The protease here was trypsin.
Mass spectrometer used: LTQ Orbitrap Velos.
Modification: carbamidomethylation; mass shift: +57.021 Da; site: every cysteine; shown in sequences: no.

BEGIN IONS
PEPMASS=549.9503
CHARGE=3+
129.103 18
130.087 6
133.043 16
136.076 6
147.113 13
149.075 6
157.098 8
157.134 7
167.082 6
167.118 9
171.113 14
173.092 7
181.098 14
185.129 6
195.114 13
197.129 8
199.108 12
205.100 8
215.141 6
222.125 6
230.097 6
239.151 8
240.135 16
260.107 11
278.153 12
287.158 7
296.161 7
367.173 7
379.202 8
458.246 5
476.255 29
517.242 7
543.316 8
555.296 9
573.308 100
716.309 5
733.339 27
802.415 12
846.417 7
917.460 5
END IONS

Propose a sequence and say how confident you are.
1. MQKEITALCPPTMK	secure

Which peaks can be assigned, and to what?
y1+ +K at 147.113, y2+ +M at 278.153, y3+ +T at 379.202, y4+ +P at 476.255, y5+ +P at 573.308, y5++ at 287.158, y6+ +C at 733.339, y6++ at 367.173, y7+ +L at 846.417, y8+ +A at 917.460, b2+ +MQ at 260.107, b4+ +KE at 517.242, b7+ +ITA at 802.415, y1-H2O+ at 129.103, y1-NH3+ at 130.087, y3-H2O++ at 181.098, y4-H2O+ at 458.246, y5-H2O+ at 555.296, y6-NH3+ at 716.309, internal AL-CO at 157.134, internal PP-CO at 167.118, internal PT-CO at 171.113, internal TA at 173.092, internal AL at 185.129, internal PP at 195.114, internal IT-H2O at 197.129, internal PT at 199.108, internal IT at 215.141, internal PPT at 296.161, C(cam) immonium at 133.043

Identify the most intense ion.
Identity of m/z 573.308: y5+ - the last 5 residues (PPTMK), charge 1+.

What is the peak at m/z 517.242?
Peak m/z 517.242 -> b4+: the first 4 residues (MQKE), charge 1+.

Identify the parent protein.
Actin beta/gamma 1 (MGAL_10B046341, A0A8B6ERS1), residues 314 to 327.

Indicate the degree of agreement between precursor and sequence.
The computed m/z is 549.9471; the error is therefore +5.9 ppm.